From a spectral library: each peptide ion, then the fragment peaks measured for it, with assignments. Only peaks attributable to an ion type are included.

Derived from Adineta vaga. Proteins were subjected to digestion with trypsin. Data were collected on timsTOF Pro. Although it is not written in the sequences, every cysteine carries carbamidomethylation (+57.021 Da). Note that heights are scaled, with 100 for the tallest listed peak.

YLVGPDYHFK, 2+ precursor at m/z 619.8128
1. (863.409,100) "y7"
2. (963.473,83) "y8 iso1"
3. (962.472,83) "y8"
4. (806.384,24) "y6"
5. (249.160,24) "a2"
6. (277.155,17) "b2"
7. (431.244,17) "y3"
8. (709.331,16) "y5"
9. (376.224,13) "b3"
10. (594.302,13) "y4"
11. (1075.561,11) "y9"
How sure: 0.99

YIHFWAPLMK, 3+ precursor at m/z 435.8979
1. (488.289,100) "y4"
2. (818.398,43) "b6"
3. (414.214,42) "b3"
4. (561.283,40) "b4"
5. (278.155,32) "y2"
6. (542.252,20) "internal-HFWA"
7. (257.141,17) "internal-HF-CO"
8. (515.280,15) "y8++"
9. (892.478,15) "y7"
10. (559.328,14) "y5"
11. (282.183,13) "internal-APL"
12. (391.236,12) "y3"
13. (285.136,12) "internal-HF"
14. (374.186,11) "b5++"
15. (398.222,11) "internal-IHF"
16. (251.149,8) "internal-IH"
How sure: 0.99

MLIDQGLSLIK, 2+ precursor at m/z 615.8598
1. (873.503,100) "y8"
2. (986.588,76) "y9"
3. (630.417,54) "y6"
4. (758.481,43) "y7"
5. (460.313,24) "y4"
6. (217.138,21) "a2"
7. (741.454,20) "y7-NH3"
8. (1099.663,12) "y10"
9. (414.199,9) "internal-IDQG"
10. (658.329,8) "b6"
11. (856.477,7) "y8-NH3"
12. (371.231,7) "y7-NH3++"
13. (245.130,6) "b2"
14. (301.114,6) "internal-DQG"
15. (473.246,5) "b4"
16. (856.502,5) "y8-H2O iso1"
17. (855.495,5) "y8-H2O"
18. (740.467,4) "y7-H2O"
How sure: 0.99

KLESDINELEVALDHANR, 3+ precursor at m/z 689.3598
1. (796.407,100) "y7"
2. (725.370,66) "y6"
3. (612.286,60) "y5"
4. (929.458,57) "b8"
5. (895.476,49) "y8"
6. (1024.518,42) "y9"
7. (497.259,41) "y4"
8. (683.684,26) "prec-NH3+++"
9. (800.412,25) "b7"
10. (686.373,23) "b6"
11. (1171.583,23) "b10"
12. (912.941,21) "y16++"
13. (1042.542,17) "b9"
14. (586.297,17) "b10++"
15. (573.289,16) "b5"
16. (448.243,14) "y8++"
17. (465.234,14) "b8++"
18. (969.483,13) "y17++"
19. (360.201,12) "y3"
20. (848.421,12) "y15++"
21. (398.708,12) "y7++"
22. (683.351,10) "prec-H2O+++"
23. (1137.601,10) "y10"
24. (371.230,9) "b3"
25. (569.305,9) "y10++"
26. (912.433,9) "b8-NH3"
27. (521.776,9) "b9++"
28. (363.190,8) "y6++"
29. (512.764,7) "y9++"
30. (783.392,7) "b7-NH3"
31. (901.459,7) "a8"
32. (747.393,7) "y13++"
33. (1006.507,7) "y9-H2O"
34. (904.433,7) "y16-NH3++"
35. (635.831,6) "b11++"
36. (445.194,6) "internal-LESD"
37. (779.385,6) "y7-NH3"
38. (658.381,5) "a6"
How sure: 0.99